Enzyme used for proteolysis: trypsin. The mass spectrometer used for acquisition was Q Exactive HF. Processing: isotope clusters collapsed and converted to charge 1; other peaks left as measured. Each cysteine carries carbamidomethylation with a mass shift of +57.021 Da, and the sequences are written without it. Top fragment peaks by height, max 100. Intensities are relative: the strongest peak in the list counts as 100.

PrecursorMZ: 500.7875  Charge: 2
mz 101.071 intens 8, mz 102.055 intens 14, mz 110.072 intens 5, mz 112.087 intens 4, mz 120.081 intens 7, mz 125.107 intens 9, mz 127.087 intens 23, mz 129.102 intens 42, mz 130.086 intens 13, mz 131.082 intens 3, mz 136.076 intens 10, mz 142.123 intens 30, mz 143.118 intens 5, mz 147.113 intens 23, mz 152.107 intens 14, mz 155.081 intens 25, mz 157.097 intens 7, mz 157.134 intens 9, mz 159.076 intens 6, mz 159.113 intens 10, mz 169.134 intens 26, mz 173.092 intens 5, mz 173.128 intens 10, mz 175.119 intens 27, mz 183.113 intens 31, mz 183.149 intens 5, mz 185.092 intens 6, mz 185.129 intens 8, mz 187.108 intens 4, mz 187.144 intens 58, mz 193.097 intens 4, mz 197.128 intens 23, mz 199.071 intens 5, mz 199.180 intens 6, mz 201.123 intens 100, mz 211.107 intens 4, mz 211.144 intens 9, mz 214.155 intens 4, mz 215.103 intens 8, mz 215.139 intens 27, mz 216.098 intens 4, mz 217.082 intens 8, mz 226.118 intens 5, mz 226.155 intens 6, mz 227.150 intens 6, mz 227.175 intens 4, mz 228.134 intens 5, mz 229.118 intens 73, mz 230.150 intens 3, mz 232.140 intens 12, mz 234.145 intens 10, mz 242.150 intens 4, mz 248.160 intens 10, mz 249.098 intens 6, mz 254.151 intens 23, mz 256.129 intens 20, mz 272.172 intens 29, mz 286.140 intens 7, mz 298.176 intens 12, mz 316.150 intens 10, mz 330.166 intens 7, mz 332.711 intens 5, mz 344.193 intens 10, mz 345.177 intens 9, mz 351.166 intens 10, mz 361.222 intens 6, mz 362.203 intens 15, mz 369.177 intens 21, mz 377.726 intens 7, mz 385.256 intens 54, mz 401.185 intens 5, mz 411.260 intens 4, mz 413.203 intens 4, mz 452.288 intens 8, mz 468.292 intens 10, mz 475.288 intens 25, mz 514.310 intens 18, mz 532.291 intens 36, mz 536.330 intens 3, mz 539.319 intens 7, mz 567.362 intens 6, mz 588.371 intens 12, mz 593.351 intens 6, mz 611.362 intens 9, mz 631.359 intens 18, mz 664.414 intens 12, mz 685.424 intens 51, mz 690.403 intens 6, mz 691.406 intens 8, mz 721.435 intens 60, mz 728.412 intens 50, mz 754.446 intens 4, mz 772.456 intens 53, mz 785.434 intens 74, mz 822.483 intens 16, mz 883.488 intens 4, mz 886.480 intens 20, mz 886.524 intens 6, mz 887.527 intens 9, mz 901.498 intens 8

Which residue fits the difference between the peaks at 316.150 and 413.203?
Gap: 97.053 | Match: proline (P) | Residue mass: 97.053

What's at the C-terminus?
Lysine, written K.

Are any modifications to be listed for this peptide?
No, there is none to report.

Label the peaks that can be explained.
imm(Q) (101.071) | imm(E) (102.055) | y1-18 (129.102) | y1-17 (130.086) | y1 (147.113) | a2 (201.123) | b2-18 (211.107) | b2 (229.118) | y2 (234.145) | int SPL (298.176) | b3 (316.150) | y3-18 (344.193) | y3-17 (345.177) | y3 (362.203) | y7-18^2+ (377.726) | int SPLL (411.260) | b4 (413.203) | int PLLQ (452.288) | y4 (475.288) | int PLLQS (539.319) | y5 (588.371) | y6 (685.424) | y7-18 (754.446) | y7 (772.456) | y8-18 (883.488) | y8 (901.498)

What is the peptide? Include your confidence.
1. VESPLLQSK (prob. 99%)

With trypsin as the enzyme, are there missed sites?
Zero.

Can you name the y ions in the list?
y1, y2, y3, y4, y5, y6, y7 and y8.

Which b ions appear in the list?
b2, b3 and b4.

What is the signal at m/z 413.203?
Peak m/z 413.203 -> b4: the first 4 residues (VESP), charge 1+.